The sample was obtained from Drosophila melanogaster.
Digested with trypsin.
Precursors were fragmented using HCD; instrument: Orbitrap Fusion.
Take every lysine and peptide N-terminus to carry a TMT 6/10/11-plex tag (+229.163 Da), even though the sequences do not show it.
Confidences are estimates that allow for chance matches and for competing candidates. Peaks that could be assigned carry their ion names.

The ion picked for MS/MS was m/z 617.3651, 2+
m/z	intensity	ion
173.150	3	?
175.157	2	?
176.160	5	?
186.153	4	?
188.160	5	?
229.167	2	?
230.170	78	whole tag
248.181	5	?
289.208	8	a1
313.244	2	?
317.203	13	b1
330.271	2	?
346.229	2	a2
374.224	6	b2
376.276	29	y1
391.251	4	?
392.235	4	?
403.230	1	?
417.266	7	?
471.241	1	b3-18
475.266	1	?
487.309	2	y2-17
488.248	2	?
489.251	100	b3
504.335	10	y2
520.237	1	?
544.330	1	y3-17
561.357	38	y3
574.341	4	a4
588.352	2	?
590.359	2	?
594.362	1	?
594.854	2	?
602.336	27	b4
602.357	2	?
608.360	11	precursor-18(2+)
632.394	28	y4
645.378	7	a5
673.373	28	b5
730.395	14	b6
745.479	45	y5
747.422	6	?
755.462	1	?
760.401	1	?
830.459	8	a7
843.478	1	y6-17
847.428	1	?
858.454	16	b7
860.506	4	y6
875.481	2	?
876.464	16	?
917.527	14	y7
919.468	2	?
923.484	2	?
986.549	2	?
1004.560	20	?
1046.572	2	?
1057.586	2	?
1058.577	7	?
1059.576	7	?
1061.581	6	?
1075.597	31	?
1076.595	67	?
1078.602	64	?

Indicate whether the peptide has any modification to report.
No, there is none to report.

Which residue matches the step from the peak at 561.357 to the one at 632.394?
Observed 71.037, residue mass 71.037, matched to alanine (A).

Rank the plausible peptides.
SGDLAGQK
ID confidence: almost certain, 99%